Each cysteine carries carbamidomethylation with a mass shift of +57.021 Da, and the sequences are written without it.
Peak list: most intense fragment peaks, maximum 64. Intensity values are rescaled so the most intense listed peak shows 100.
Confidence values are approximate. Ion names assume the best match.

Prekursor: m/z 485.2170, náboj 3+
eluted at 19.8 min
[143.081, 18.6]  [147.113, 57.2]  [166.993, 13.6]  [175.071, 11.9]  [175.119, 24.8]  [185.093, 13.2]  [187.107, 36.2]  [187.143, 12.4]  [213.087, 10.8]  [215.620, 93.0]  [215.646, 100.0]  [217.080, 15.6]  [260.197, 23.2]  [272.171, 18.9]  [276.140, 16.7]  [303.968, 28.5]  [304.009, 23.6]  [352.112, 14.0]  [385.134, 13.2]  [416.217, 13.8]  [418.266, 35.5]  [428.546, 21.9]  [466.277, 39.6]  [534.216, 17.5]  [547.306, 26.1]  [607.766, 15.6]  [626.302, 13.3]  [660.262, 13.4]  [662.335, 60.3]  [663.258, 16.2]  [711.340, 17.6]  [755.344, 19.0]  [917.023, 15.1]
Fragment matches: {"y1": 147.113, "y2": 260.197, "y4": 418.266, "y5": 547.306, "y6": 662.335, "b2": 276.140, "b4": 534.216, "b5": 663.258}
Matches:
  KM(ox)EEEEDESALK: 0.99
Formula: C58H96N14O27S
Monoisotopic mass: 1452.6290 Da
Precursor error: +0.1 ppm
Cleavages seen: 8 of 11
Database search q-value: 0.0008
Protein match: DNA replication licensing factor MCM6 (MCM6, Q2KIZ8)
Residues: 733-744
Measured neutral mass: 1452.629 Da
Order not fixed by the main ion series: K1-M2, S9-A10

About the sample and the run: In terms of species, the sample is from Bos taurus. Experimental condition: material: testes parenchyma. The proteins were cleaved with trypsin. Tandem mass spectra were obtained on Q Exactive by means of HCD fragmentation.